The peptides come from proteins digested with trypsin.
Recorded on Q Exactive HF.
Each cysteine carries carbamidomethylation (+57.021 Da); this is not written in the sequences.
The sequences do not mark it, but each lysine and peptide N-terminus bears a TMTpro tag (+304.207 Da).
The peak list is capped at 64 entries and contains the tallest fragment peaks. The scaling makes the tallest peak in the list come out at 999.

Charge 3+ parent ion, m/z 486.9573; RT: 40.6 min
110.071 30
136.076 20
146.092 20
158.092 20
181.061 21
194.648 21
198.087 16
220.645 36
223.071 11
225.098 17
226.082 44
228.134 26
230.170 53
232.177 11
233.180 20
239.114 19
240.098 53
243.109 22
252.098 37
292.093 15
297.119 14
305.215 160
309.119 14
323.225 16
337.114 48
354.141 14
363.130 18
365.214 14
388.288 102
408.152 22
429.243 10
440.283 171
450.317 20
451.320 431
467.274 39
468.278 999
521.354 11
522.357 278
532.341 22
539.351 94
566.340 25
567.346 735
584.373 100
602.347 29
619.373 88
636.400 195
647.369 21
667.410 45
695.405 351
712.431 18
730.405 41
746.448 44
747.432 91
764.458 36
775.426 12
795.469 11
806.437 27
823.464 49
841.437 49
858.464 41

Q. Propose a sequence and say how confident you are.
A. YVQQNAK, very high, 99%

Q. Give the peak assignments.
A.
Y immonium 136.08
int VQ 228.13
int QN 243.11
tag ion 305.22
a1 440.28
y1 451.32
b1 468.28
y2 522.36
a2 539.35
b2 567.35
y3-NH3 619.37
y3 636.40
a3 667.41
b3 695.41
y4-H2O 746.45
y4-NH3 747.43
y4 764.46
a4 795.47
b4-NH3 806.44
b4 823.46

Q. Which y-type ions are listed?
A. y1, y2, y3 and y4.

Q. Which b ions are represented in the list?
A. b1, b2, b3 and b4.

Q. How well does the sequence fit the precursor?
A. Against the calculated m/z of 486.9569, the error is +0.9 ppm.

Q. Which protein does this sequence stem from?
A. Catechol O-methyltransferase (Comt, P22734), residues 55 to 61.